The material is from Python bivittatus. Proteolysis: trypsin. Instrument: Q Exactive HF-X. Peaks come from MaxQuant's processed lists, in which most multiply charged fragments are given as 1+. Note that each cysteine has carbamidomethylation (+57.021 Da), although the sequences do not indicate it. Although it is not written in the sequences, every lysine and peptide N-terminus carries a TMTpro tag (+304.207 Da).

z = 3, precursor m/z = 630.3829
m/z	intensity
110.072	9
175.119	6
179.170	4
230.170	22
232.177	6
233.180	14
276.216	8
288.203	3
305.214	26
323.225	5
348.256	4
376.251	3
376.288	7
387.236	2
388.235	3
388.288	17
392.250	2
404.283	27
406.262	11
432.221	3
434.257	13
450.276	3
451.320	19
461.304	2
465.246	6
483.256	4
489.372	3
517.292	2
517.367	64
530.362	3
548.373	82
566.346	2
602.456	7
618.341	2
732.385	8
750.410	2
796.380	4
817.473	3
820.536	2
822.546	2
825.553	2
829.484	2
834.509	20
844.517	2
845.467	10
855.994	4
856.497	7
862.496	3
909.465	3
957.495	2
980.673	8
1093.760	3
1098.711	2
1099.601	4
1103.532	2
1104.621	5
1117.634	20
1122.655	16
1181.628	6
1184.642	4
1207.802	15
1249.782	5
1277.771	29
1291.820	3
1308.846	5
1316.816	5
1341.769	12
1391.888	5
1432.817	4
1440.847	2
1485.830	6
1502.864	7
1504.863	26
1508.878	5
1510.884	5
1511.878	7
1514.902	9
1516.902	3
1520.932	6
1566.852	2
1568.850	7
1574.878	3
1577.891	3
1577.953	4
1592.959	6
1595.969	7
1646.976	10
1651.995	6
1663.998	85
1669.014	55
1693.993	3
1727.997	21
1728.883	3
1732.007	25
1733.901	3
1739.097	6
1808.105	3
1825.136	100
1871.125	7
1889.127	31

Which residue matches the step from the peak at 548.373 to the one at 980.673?
The residue mass of lysine (K) with a TMTpro tag is 432.302, which matches the gap of 432.300.

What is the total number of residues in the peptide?
Length: 8 residues.

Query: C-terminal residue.
Lysine, symbol K.

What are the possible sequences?
#1 EM[+15.9949]TNLKPK, probability 99%

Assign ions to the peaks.
305.214 is intact tag, 406.262 is a1, 434.257 is b1, 451.320 is y1, 517.292 is b2-CH4SO, 530.362 is y2-H2O, 548.373 is y2, 618.341 is b3-CH4SO, 732.385 is b4-CH4SO, 796.380 is b4, 845.467 is b5-CH4SO, 909.465 is b5, 980.673 is y3, 1093.760 is y4, 1207.802 is y5, 1277.771 is b6-CH4SO, 1291.820 is y6-NH3, 1308.846 is y6, 1341.769 is b6, 1391.888 is y7-CH4SO, 1889.127 is parent

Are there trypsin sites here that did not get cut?
No, none.

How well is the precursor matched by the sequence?
We calculate m/z 630.3831, so the error is -0.3 ppm.

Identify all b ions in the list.
b1, b4, b5 and b6.